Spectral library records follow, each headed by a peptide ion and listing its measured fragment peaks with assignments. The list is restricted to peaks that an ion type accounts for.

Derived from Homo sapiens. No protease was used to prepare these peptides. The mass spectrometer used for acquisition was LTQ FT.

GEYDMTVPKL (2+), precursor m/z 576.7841
136.0754: 642 = imm. Y
159.0762: 170 = a2
187.0710: 177 = b2
357.2490: 1000 = y3
557.3665: 142 = y5
688.4020: 205 = y6
803.4337: 409 = y7
966.5013: 386 = y8
Assignment confidence: very strong, 99%

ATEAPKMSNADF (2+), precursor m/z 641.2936
120.0804: 378 = imm. F
145.0969: 190 = a2
155.0814: 154 = b2-H2O
166.0861: 341 = y1
173.0917: 342 = b2
281.1127: 395 = y2
284.1239: 244 = b3-H2O
302.1342: 157 = b3
373.1722: 213 = b4
629.3066: 214 = internal PKMSNA
909.4116: 1000 = y8
930.4370: 174 = b9
980.4468: 165 = y9
1001.4726: 351 = b10
1109.4829: 303 = y10
1116.5002: 777 = b11
Assignment confidence: very strong, 99%

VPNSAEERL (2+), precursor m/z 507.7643
169.1327: 47 = a2
417.2427: 41 = y3
449.2228: 54 = y8-H2O 2+
546.2839: 53 = y4
617.3211: 66 = y5
704.3552: 109 = y6
818.4022: 311 = y7
915.4468: 1000 = y8
Assignment confidence: very strong, 99%

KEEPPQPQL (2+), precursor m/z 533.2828
226.1182: 357 = internal PQ
240.1337: 33 = b2-H2O
323.1706: 84 = internal PPQ
340.1863: 175 = y3-NH3
357.2126: 578 = y3
369.1760: 58 = b3-H2O
387.1869: 157 = b3
467.7352: 37 = b8 2+
484.2378: 46 = b4
679.3755: 346 = y6
681.3558: 45 = a6
691.3403: 49 = b6-H2O
692.3255: 74 = b6-NH3
709.3505: 1000 = b6
806.4041: 87 = b7
934.4609: 91 = b8
Assignment confidence: very strong, 99%